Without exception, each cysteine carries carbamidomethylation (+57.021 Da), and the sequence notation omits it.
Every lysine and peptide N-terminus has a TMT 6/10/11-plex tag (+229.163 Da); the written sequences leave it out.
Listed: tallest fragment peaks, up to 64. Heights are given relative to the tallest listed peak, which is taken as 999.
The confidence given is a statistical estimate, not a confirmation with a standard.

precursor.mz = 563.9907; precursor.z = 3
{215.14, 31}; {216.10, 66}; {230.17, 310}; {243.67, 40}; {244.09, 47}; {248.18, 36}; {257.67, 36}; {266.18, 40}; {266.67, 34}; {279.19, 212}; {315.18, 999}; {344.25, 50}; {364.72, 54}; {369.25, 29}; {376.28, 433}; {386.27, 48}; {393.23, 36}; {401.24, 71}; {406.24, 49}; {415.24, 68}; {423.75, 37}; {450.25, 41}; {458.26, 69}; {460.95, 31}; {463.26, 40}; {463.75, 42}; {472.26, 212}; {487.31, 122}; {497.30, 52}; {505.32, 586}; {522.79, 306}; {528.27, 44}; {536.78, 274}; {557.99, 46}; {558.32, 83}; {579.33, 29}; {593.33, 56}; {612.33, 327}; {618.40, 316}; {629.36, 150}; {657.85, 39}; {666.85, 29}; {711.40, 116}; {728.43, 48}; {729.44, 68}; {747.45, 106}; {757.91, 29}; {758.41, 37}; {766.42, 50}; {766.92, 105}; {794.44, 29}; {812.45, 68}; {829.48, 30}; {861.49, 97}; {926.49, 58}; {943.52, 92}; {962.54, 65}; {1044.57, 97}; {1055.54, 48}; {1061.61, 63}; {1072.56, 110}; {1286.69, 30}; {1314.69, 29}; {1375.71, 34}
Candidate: RQN[Deamidated]VTNQ[Deamidated]LEK - secure, 98%
Chemical formula: C66[13C]8H126N18[15N]2O24
Precursor error: +2.4 ppm
Share of listed intensity explained: 80%
Bonds covered: 9 of 9
Source protein: Glycosyltransferase 8 domain-containing protein 1 (Glt8d1, Q6NSU3)
Residues: 255-264
Organism: Mus musculus
Neutral mass: 1688.950 Da
Fragment annotation: 216.10 int(TN), 230.17 whole tag, 244.09 int(QN[Deamidated]), 257.67 b(2)++, 315.18 b(3)++, 364.72 b(4)++, 376.28 y(1), 386.27 b(1), 406.24 b(5)-H2O++, 415.24 b(5)++, 463.26 b(6)-H2O++, 463.75 b(6)-NH3++, 472.26 b(6)++, 487.31 y(2)-H2O, 497.30 b(2)-NH3, 505.32 y(2), 528.27 b(7)-NH3++, 536.78 b(7)++, 557.99 precursor-H2O+++, 558.32 precursor-NH3+++, 593.33 b(8)++, 612.33 b(3)-NH3, 618.40 y(3), 629.36 b(3), 657.85 b(9)++, 711.40 b(4)-NH3, 728.43 b(4), 729.44 y(4)-H2O, 747.45 y(4), 812.45 b(5)-NH3, 829.48 b(5), 861.49 y(5), 926.49 b(6)-NH3, 943.52 b(6), 962.54 y(6), 1044.57 a(7), 1055.54 b(7)-NH3, 1061.61 y(7), 1072.56 b(7), 1286.69 y(9)-H2O, 1314.69 b(9)

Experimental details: The sample was sourced from Mus musculus. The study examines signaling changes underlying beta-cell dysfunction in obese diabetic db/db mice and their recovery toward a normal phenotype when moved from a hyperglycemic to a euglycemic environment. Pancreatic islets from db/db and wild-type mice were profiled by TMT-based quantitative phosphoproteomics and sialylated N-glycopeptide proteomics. Experimental condition: strain: C57BL/6J; material: pancreatic islets.